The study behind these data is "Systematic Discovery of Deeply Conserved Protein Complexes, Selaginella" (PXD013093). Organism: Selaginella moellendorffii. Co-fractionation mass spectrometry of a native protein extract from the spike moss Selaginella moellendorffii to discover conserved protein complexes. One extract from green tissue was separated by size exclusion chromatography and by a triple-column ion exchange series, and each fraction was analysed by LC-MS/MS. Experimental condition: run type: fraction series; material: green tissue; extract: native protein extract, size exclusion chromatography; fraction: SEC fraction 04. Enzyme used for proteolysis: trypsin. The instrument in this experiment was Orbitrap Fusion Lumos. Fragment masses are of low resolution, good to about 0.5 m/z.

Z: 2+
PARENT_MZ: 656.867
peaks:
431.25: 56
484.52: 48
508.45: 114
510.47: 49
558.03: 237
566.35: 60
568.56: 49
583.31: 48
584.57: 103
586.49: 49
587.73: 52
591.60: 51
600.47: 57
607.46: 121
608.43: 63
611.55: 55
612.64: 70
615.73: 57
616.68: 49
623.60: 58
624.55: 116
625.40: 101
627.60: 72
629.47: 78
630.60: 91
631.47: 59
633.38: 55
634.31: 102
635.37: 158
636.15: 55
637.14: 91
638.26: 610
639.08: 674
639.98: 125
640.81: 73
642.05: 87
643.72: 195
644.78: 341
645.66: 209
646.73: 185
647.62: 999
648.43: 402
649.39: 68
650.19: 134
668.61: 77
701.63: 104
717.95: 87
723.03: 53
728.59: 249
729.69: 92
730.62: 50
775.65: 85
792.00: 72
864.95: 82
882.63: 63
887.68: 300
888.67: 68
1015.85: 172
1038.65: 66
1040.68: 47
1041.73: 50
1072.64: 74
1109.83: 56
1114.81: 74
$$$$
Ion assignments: 644.78 is y8, 701.63 is y9 +G, 887.68 is y11 +GE, 1015.85 is y12 +Q, 508.45 is y12++, 1114.81 is y13 +V, 558.03 is y13++, 612.64 is b6, 882.63 is b10, 1038.65 is b12 +GV, 1109.83 is b13 +A, 484.52 is y6-H2O, 627.60 is y8-NH3, 584.57 is a6, 647.62 is parent-H2O++, 888.67 is y11 M+1
Peptide matches:
#1 VVVQGEGAAAGVAGK [confident]
Modified residues: none
Molecular formula: C56H97N17O19
Calculated mass: 1311.7147 Da
Explained intensity: 34%
Cleavages seen: 8 of 14
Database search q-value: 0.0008
Precursor neutral mass: 1311.719 Da